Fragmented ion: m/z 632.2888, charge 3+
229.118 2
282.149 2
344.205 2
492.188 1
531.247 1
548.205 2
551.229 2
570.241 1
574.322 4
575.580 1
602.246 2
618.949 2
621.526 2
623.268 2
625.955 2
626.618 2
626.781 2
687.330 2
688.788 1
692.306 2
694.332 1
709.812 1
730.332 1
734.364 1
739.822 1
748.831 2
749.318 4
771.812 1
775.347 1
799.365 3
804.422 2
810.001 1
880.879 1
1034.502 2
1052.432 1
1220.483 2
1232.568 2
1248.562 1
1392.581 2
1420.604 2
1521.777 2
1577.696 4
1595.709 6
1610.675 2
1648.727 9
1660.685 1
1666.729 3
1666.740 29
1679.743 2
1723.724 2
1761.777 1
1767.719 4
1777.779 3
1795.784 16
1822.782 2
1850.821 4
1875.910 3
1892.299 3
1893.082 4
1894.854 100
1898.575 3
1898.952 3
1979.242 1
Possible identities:
1. VEAVNMAEGIIHDTETK, carrying a calcium ion in place of two protons (+37.947 Da) at an undetermined site [tentative, 40%]
2. anything else [tentative, 60%]
Precursor neutral mass: 1893.845 Da
Assignments:
ion	m/z
b2	229.118
b3-18	282.149
prec-17^3	626.618
y6	730.332
y13-18^2	739.822
y13^2	748.831
b10	1052.432
y14-18	1577.696
y14	1595.709
y15-18	1648.727
y15	1666.740
y16-18	1777.779
y16	1795.784
prec	1894.854

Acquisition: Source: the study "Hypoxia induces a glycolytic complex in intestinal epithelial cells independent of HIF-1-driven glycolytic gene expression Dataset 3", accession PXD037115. The biological material was derived from Homo sapiens. Digestion of the proteins employed trypsin. Source instrument: Q Exactive. Charge deconvolution was applied to those fragments whose charge was readable.